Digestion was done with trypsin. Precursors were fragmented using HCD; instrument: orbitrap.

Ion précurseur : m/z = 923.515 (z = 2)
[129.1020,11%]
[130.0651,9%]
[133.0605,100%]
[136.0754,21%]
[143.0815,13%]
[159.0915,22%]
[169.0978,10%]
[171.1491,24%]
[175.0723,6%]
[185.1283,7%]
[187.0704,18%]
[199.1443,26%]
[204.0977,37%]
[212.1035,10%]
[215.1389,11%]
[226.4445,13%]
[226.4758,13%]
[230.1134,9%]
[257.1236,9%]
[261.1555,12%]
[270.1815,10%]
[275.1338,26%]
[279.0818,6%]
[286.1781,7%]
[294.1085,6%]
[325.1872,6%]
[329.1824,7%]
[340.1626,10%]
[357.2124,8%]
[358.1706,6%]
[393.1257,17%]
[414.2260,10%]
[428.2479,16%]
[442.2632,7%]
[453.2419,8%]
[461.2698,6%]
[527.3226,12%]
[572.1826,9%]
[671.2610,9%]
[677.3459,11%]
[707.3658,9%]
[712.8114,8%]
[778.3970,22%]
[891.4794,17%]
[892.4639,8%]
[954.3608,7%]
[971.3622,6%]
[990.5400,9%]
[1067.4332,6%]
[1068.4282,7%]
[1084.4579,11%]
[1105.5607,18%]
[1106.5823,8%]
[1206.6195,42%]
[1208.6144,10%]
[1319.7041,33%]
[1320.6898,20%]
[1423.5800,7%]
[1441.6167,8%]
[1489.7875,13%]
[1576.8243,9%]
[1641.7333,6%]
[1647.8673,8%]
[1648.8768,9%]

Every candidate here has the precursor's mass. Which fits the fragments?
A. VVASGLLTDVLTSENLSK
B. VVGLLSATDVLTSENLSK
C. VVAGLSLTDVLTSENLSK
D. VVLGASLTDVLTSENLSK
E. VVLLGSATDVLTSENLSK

Best fit: A

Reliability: almost certain
Fragment annotation:
129.10: y1-H2O
171.15: a2
199.14: b2
270.18: b3
329.18: ASGL internal
357.21: b4
461.27: y4
527.32: b6
677.35: y6
778.40: y7
891.48: y8
990.54: y9
1105.56: y10
1206.62: y11
1319.70: y12
1489.79: y14
1576.82: y15
1647.87: y16
1648.88: y16 isotope